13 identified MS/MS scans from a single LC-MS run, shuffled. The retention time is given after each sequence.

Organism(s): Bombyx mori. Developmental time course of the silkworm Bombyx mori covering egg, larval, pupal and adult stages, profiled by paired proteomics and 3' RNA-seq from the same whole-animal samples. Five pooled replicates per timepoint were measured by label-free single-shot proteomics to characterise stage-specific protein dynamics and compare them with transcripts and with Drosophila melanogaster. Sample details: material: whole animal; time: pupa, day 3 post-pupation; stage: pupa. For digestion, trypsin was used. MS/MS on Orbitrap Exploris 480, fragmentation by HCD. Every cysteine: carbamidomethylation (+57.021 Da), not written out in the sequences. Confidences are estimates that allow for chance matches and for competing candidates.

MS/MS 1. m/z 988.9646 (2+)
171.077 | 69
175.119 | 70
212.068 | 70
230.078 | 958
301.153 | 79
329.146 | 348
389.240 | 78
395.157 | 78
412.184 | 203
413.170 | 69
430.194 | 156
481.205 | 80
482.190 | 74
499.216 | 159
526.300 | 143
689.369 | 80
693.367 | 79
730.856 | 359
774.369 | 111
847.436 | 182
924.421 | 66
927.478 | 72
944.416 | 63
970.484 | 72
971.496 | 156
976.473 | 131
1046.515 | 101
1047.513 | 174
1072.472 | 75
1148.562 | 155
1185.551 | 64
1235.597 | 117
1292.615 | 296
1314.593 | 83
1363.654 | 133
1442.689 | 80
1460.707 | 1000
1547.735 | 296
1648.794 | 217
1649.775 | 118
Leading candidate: DNVTSPAGSTAEGTYHLEK (0.99)
Ion assignments: 389.240 y3; 526.300 y4; 689.369 y5; 847.436 y7; 976.473 y8; 1047.513 y9; 1148.562 y10; 1235.597 y11; 1292.615 y12; 1363.654 y13; 1460.707 y14; 730.856 y14^2+; 1547.735 y15; 774.369 y15^2+; 1648.794 y16; 230.078 b2; 329.146 b3; 430.194 b4; 1442.689 y14-H2O; 212.068 b2-H2O; 412.184 b4-H2O; 413.170 b4-NH3; 499.216 b5-H2O; 301.153 a3
Elution time: 50.3 minutes

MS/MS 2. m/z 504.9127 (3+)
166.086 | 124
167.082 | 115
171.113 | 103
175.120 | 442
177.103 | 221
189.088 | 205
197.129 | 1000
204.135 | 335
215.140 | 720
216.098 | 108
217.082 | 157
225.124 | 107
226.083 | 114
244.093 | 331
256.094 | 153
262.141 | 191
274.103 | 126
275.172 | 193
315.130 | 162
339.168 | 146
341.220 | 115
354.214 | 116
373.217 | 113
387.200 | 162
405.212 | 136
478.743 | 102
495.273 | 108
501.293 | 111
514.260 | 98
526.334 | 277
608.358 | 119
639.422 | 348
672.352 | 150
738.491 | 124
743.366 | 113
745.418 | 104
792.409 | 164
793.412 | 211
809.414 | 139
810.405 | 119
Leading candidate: EINEAFHLM[Oxidation]HAGK (0.99)
Ion assignments: 204.135 y2; 275.172 y3; 672.352 y6; 809.414 y7; 405.212 y7^2+; 478.743 y8^2+; 514.260 y9^2+; 225.124 b2-H2O; 339.168 b3-H2O; 215.140 a2; 315.130 int NEA
Elution time: 46.6 minutes

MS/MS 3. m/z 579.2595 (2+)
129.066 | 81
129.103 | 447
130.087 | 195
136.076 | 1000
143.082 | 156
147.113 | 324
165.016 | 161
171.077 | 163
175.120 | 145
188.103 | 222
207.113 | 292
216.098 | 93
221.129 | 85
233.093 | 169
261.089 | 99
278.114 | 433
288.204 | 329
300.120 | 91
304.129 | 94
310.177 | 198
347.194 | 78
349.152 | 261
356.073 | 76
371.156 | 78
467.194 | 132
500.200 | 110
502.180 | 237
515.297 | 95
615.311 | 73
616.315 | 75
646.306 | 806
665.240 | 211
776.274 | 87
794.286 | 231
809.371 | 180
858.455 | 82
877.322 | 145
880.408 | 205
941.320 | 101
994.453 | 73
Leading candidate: YNAYPSDAEK (0.99)
Ion assignments: 147.113 y1; 347.194 y3; 646.306 y6; 809.371 y7; 880.408 y8; 994.453 y9; 278.114 b2; 349.152 b3; 129.103 y1-H2O; 130.087 y1-NH3; 261.089 b2-NH3; 300.120 int PSD; 371.156 int PSDA; 500.200 int PSDAE; 136.076 Imm-Y
Elution time: 34.0 minutes

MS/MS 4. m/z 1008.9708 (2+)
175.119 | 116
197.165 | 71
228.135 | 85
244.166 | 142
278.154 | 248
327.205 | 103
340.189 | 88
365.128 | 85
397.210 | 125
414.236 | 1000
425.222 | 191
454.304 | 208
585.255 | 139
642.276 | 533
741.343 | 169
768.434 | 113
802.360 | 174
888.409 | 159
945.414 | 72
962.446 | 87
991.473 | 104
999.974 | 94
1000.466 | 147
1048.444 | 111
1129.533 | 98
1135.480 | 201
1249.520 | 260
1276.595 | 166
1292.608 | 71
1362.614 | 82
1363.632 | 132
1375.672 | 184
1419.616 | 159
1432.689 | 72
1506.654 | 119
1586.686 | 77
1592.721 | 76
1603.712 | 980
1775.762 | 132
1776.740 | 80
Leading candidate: KLGDPSGLNSCFVGCFMK (0.99)
Ion assignments: 278.154 y2; 425.222 y3; 585.255 y4; 642.276 y5; 741.343 y6; 888.409 y7; 1048.444 y8; 1135.480 y9; 1249.520 y10; 1362.614 y11; 1419.616 y12; 1506.654 y13; 1603.712 y14; 802.360 y14^2+; 1775.762 y16; 414.236 b4; 768.434 b8; 1129.533 b11; 1276.595 b12; 1375.672 b13; 1432.689 b14; 1592.721 b15; 1586.686 y14-NH3; 397.210 b4-NH3; 999.974 parent-H2O^2+; 1000.466 parent-NH3^2+; 228.135 int LN; 365.128 int GCF
Elution time: 93.5 minutes

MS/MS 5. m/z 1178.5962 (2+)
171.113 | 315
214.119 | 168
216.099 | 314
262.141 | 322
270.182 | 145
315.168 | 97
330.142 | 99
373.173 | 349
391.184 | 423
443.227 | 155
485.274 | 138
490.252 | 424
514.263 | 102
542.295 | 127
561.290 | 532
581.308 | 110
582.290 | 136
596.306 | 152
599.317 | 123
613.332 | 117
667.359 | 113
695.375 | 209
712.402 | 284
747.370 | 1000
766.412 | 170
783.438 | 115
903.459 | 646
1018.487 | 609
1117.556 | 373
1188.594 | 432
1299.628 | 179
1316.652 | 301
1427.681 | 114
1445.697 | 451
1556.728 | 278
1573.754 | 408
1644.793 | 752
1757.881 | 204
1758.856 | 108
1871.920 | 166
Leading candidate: AVVNTNLAQEQAVDGVWAVEDK (0.99)
Ion assignments: 262.141 y2; 391.184 y3; 490.252 y4; 561.290 y5; 747.370 y6; 903.459 y8; 1018.487 y9; 1117.556 y10; 1188.594 y11; 1316.652 y12; 1445.697 y13; 1573.754 y14; 1644.793 y15; 1757.881 y16; 1871.920 y17; 171.113 b2; 270.182 b3; 485.274 b5; 599.317 b6; 712.402 b7; 783.438 b8; 373.173 y3-H2O; 1299.628 y12-NH3; 1427.681 y13-H2O; 1556.728 y14-NH3; 581.308 b6-H2O; 582.290 b6-NH3; 695.375 b7-NH3; 766.412 b8-NH3; 214.119 int VN; 216.099 int NT; 315.168 int VNT; 330.142 int NTN; 443.227 int NTNL
Elution time: 93.9 minutes

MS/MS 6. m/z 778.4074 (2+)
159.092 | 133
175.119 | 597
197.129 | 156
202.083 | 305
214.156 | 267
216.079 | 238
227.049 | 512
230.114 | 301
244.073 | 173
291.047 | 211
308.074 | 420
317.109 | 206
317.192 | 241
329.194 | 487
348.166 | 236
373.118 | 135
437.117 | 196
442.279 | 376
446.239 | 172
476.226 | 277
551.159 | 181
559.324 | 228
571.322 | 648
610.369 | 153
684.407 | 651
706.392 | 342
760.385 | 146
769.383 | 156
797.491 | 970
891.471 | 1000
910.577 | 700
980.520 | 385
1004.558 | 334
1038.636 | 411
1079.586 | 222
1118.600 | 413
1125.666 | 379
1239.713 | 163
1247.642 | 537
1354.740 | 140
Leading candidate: SNDNSQLLIEIGPR (0.99)
Ion assignments: 175.119 y1; 329.194 y3; 442.279 y4; 571.322 y5; 684.407 y6; 797.491 y7; 910.577 y8; 1038.636 y9; 1125.666 y10; 1239.713 y11; 1354.740 y12; 202.083 b2; 317.109 b3
Elution time: 87.7 minutes

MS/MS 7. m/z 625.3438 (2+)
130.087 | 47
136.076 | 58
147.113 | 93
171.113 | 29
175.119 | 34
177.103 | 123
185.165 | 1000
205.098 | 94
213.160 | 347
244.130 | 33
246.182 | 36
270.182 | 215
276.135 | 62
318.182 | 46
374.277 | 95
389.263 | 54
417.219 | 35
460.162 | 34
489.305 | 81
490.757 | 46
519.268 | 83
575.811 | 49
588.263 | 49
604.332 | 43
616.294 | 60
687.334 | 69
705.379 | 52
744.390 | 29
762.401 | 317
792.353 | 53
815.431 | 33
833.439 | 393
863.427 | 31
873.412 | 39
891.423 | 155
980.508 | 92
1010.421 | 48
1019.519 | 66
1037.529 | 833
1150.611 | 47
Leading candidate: VIGFAGTDDKVK (0.99)
Ion assignments: 147.113 y1; 246.182 y2; 374.277 y3; 489.305 y4; 604.332 y5; 705.379 y6; 762.401 y7; 833.439 y8; 417.219 y8^2+; 980.508 y9; 490.757 y9^2+; 1037.529 y10; 519.268 y10^2+; 1150.611 y11; 575.811 y11^2+; 213.160 b2; 270.182 b3; 130.087 y1-NH3; 744.390 y7-H2O; 815.431 y8-H2O; 1019.519 y10-H2O; 185.165 a2; 171.113 int IG; 177.103 int GF-CO; 205.098 int GF; 244.130 int DK; 276.135 int GFA; 318.182 int IGF
Elution time: 49.7 minutes

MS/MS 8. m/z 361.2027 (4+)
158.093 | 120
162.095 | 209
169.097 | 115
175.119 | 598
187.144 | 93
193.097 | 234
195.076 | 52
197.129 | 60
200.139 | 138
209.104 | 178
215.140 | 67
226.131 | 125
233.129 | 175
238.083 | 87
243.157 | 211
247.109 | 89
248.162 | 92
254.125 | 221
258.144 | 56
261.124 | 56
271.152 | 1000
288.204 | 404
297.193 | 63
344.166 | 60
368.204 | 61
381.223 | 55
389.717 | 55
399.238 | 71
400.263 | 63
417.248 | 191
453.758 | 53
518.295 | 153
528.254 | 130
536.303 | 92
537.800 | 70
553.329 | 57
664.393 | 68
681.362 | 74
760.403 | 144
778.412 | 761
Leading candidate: RNPPAKPYTEIR (0.99)
Ion assignments: 175.119 y1; 288.204 y2; 417.248 y3; 518.295 y4; 681.362 y5; 778.412 y6; 453.758 y7^2+; 537.800 y9^2+; 271.152 b2; 368.204 b3; 233.129 b4^2+; 536.303 b5; 664.393 b6; 381.223 b7^2+; 158.093 y1-NH3; 399.238 y3-H2O; 760.403 y6-H2O; 254.125 b2-NH3; 243.157 a2; 169.097 int PA; 200.139 int AK; 261.124 int PY; 297.193 int PAK
Elution time: 31.9 minutes

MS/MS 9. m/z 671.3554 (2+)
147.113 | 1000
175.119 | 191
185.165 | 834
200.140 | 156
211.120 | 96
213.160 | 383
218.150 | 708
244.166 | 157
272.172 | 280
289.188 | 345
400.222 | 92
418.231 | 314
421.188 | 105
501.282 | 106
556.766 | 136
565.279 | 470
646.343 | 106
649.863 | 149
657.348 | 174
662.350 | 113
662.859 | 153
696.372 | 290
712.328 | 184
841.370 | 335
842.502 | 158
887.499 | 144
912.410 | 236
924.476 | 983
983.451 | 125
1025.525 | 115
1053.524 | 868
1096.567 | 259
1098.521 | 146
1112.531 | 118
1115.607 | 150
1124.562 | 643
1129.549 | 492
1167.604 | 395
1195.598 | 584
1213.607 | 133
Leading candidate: IVPRDDLDEAAK (0.99)
Ion assignments: 147.113 y1; 218.150 y2; 289.188 y3; 418.231 y4; 646.343 y6; 1129.549 y10; 565.279 y10^2+; 213.160 b2; 696.372 b6; 924.476 b8; 1053.524 b9; 1124.562 b10; 1195.598 b11; 200.140 y2-H2O; 400.222 y4-H2O; 1112.531 y10-NH3; 556.766 y10-NH3^2+; 185.165 a2; 1025.525 a9; 1096.567 a10; 1167.604 a11; 662.350 parent-H2O^2+; 712.328 int PRDDLD
Elution time: 42.6 minutes

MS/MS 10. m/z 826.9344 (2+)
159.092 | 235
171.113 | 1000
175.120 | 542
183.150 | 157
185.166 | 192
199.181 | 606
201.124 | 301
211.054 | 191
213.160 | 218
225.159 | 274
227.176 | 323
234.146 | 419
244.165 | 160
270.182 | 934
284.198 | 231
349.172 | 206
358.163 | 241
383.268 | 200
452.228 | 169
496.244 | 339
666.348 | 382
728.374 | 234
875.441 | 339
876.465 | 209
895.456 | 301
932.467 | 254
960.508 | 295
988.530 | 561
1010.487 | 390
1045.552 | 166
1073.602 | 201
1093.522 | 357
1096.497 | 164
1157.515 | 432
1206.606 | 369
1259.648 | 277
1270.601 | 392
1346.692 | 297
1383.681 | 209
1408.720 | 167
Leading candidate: VAVLLM[Oxidation]DTQGLFDSK (0.99)
Ion assignments: 234.146 y2; 349.172 y3; 496.244 y4; 666.348 y6; 895.456 y8; 1010.487 y9; 1157.515 y10; 1270.601 y11; 1383.681 y12; 171.113 b2; 270.182 b3; 383.268 b4; 1093.522 y10-CH4SO; 1206.606 y11-CH4SO; 185.166 int VL-CO; 199.181 int LL-CO; 213.160 int VL; 227.176 int LL; 284.198 int AVL
Elution time: 101.7 minutes

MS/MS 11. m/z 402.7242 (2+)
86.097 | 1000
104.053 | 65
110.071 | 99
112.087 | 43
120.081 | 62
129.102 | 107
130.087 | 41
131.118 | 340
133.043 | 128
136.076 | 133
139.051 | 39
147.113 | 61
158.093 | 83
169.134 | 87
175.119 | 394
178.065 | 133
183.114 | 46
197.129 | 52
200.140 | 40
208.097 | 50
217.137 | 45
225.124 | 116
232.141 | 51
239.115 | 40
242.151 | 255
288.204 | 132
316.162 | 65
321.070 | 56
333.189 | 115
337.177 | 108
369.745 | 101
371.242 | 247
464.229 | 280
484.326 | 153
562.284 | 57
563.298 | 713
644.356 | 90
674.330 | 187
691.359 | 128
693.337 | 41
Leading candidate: LQVMTGR (0.99)
Ion assignments: 175.119 y1; 232.141 y2; 333.189 y3; 464.229 y4; 563.298 y5; 691.359 y6; 242.151 b2; 158.093 y1-NH3; 316.162 y3-NH3; 674.330 y6-NH3; 337.177 y6-H2O^2+; 225.124 b2-NH3; 86.097 Imm-L/I; 104.053 Imm-M; 112.087 Imm-R-NH3
Elution time: 40.4 minutes

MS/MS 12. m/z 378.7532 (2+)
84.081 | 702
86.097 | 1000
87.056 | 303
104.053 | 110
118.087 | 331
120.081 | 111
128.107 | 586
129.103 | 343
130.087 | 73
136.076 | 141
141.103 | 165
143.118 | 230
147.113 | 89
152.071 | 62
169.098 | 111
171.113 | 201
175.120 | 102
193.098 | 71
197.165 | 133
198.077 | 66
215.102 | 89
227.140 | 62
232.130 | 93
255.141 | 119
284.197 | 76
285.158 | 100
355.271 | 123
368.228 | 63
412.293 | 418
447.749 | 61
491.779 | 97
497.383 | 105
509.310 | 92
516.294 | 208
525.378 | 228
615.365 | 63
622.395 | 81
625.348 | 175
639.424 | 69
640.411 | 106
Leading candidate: KLLGLNV (0.95)
Ion assignments: 118.087 y1; 232.130 y2; 355.271 b3; 412.293 b4; 525.378 b5; 639.424 b6; 215.102 y2-NH3; 622.395 b6-NH3; 497.383 a5; 284.197 int LLG; 285.158 int GLN; 84.081 Imm-K-NH3; 86.097 Imm-L/I; 87.056 Imm-N
Elution time: 80.3 minutes

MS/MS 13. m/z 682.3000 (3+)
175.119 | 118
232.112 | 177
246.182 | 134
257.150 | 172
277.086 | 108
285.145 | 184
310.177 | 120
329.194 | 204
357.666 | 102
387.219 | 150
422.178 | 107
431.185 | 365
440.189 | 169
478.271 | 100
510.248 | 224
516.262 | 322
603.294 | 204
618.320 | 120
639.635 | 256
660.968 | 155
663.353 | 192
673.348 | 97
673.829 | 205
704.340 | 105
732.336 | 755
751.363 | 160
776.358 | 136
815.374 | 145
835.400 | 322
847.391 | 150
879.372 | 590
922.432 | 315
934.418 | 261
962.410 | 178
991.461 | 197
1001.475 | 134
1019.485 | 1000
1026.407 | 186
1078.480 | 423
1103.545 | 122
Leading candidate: RVMESEM[Oxidation]M[Oxidation]PSGDGQTMVK (0.99)
Ion assignments: 246.182 y2; 478.271 y4; 663.353 y6; 835.400 y8; 922.432 y9; 1019.485 y10; 510.248 y10^2+; 387.219 b3; 516.262 b4; 603.294 b5; 732.336 b6; 879.372 b7; 440.189 b7^2+; 1026.407 b8; 1001.475 y10-H2O; 357.666 b6-H2O^2+; 815.374 b7-CH4SO; 431.185 b7-H2O^2+; 962.410 b8-CH4SO; 704.340 a6; 660.968 parent-CH4SO^3+; 277.086 int EM[Oxidation]
Elution time: 38.6 minutes